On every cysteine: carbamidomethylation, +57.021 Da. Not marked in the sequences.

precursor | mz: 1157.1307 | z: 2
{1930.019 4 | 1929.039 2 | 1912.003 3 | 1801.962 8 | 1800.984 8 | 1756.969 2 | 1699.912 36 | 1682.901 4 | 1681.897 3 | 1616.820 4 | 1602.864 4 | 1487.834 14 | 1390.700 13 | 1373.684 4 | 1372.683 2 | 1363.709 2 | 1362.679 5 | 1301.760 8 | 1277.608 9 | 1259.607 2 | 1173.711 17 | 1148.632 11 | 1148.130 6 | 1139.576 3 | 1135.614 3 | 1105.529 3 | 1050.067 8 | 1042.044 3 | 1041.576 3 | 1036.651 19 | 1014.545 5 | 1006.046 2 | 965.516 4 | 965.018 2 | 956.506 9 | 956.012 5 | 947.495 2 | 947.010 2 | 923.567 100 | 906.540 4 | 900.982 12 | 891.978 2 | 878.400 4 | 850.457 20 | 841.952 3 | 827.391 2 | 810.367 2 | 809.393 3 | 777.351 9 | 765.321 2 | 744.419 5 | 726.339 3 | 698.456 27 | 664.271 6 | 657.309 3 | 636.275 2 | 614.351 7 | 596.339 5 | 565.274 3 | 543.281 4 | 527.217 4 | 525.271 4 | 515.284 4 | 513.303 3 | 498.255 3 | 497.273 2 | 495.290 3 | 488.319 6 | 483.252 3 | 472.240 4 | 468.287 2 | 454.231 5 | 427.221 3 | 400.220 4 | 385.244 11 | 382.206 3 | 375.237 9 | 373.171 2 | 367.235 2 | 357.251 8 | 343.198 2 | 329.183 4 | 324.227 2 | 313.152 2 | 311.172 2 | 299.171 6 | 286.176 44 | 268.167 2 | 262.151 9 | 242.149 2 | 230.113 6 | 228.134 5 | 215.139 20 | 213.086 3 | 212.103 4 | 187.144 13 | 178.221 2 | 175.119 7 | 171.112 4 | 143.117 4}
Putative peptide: TIAVQTPDGEQHLPQPLLLSR
P(correct): 0.99
Molecular formula: C102H169N29O32; Calculated monoisotopic mass: 2312.2488 Da; Measured neutral mass: 2312.247 Da
Identified fragments: 143.117: internal AV-CO, 171.112: internal AV, 175.119: y1, 187.144: a2, 212.103: internal QT-H2O, 213.086: internal PD, 215.139: b2, 228.134: internal VQ, 230.113: internal QT, 262.151: y2, 268.167: b3-H2O, 286.176: b3, 299.171: internal AVQ, 311.172: internal VQT-H2O, 324.227: internal PLL, 329.183: internal VQT, 357.251: a4, 367.235: b4-H2O, 375.237: y3, 385.244: b4, 400.220: internal AVQT, 488.319: y4, 495.290: b5-H2O, 513.303: b5, 596.339: b6-H2O, 614.351: b6, 664.271: internal PDGEQH, 698.456: y6, 744.419: y13++, 841.952: y15-NH3++, 850.457: y15++, 891.978: y16-H2O++, 900.982: y16++, 906.540: y8-NH3, 923.567: y8, 956.012: y17-H2O++, 956.506: y17-NH3++, 965.018: y17++, 965.516: y17++ isotope, 1014.545: y18++, 1036.651: y9, 1050.067: y19++, 1148.130: prec-H2O++, 1148.632: prec-H2O++ isotope, 1173.711: y10, 1259.607: b12-H2O, 1277.608: b12, 1301.760: y11, 1372.683: b13-H2O, 1373.684: b13-H2O isotope, 1390.700: b13, 1487.834: y13, 1602.864: y14, 1681.897: y15-H2O, 1682.901: y15-H2O isotope, 1699.912: y15, 1912.003: y17-NH3

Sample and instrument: Fragment ions were generated by HCD. No biological sample was used; the peptides were synthesised.